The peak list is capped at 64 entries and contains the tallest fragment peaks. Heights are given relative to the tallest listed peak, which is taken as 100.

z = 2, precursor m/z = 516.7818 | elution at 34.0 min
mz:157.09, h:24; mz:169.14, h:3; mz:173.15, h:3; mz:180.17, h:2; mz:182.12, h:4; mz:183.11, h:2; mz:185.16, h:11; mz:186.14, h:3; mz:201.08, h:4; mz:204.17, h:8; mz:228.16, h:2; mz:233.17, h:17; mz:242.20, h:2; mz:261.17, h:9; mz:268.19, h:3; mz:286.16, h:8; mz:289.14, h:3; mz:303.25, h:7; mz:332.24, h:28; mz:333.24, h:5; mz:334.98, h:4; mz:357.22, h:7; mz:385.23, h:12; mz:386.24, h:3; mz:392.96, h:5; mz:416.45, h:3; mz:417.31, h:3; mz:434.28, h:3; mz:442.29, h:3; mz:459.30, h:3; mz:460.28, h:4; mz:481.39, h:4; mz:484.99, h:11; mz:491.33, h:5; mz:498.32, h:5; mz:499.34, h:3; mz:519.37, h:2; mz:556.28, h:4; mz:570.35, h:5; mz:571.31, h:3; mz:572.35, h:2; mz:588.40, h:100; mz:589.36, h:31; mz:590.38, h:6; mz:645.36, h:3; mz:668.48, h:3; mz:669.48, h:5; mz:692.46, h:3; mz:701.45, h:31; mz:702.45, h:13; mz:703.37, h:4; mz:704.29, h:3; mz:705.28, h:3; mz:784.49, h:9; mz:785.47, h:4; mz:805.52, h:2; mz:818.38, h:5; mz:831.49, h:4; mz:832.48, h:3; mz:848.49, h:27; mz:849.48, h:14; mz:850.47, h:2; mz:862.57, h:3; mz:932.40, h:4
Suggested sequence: ALM[+15.9949]IPGMVGK
Est. probability: 99%
Mods: oxidation on M3; Elemental formula: C45H81N11O12S2; Calculated mass: 1031.5508 Da; Precursor error: -1.7 ppm; Intensity explained: 60%; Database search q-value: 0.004
Assignments: 157.09 (a(2)) | 185.16 (b(2)) | 204.17 (y(2)) | 303.25 (y(3)) | 332.24 (b(3)) | 434.28 (y(4)) | 491.33 (y(5)) | 570.35 (y(6)-H2O) | 588.40 (y(6)) | 589.36 (y(6) M+1) | 701.45 (y(7)) | 702.45 (y(7) M+1) | 831.49 (y(8)-NH3) | 832.48 (y(8)-NH3 M+1) | 848.49 (y(8)) | 849.48 (y(8) M+1)

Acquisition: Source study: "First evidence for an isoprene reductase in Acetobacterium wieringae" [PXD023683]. Sample conditions: organism: enrichment culture (Acetobacterium wieringae and Comamonas sp.); material: cells; medium: H2/bicarbonate minimal medium; treatment: no isoprene; time: 10 days. Digestion of the proteins employed trypsin. The instrument in this experiment was Orbitrap Fusion Lumos; ions were fragmented by HCD. Low-resolution MS/MS; allow 0.5 m/z on fragment masses.